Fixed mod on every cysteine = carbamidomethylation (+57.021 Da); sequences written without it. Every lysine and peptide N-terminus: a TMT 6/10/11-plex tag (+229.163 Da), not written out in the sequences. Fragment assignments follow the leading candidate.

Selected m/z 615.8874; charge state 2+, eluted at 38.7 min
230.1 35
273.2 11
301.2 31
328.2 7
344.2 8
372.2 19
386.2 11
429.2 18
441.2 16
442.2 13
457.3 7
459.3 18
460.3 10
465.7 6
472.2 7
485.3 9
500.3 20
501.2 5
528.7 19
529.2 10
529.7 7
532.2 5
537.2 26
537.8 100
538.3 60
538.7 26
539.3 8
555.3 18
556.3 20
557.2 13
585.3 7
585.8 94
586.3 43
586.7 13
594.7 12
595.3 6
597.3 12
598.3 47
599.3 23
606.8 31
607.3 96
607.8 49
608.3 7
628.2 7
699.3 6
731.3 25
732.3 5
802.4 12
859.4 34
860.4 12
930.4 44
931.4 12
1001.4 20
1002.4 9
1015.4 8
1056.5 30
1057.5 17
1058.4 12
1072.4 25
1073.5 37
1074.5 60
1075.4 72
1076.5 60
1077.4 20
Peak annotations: 532.2 = y2 +KR, 731.3 = y5 +GAA, 802.4 = y6 +A, 859.4 = y7 +G, 930.4 = y8 +A, 465.7 = y8(2+), 301.2 = b1 +A, 372.2 = b2 +A, 429.2 = b3 +G, 500.3 = b4 +A, 557.2 = b5 +G, 628.2 = b6 +A, 699.3 = b7 +A, 1056.5 = b8 +K, 528.7 = b8(2+), 585.3 = y3-H2O, 586.3 = y3-NH3, 273.2 = a1, 344.2 = a2, 472.2 = a4, 606.8 = p-H2O(2+), 607.8 = p-NH3(2+), 501.2 = b4 isotope, 732.3 = y5 isotope, 860.4 = y7 isotope, 931.4 = y8 isotope, 1057.5 = b8 isotope
ID: AAGAGAAKR
Assignment confidence: 99%
Precursor error: -0.6 ppm
Intensity explained: 32%
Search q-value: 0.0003
Protein match: Histone H1.5 (H1-5, P16401)
Protein's organism: Homo sapiens

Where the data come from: The study's record names Homo sapiens and Bos taurus. Peptides were produced with trypsin as the protease. MS instrument: Orbitrap Fusion Lumos | fragmentation: CID. Low-resolution MS/MS; allow 0.5 m/z on fragment masses.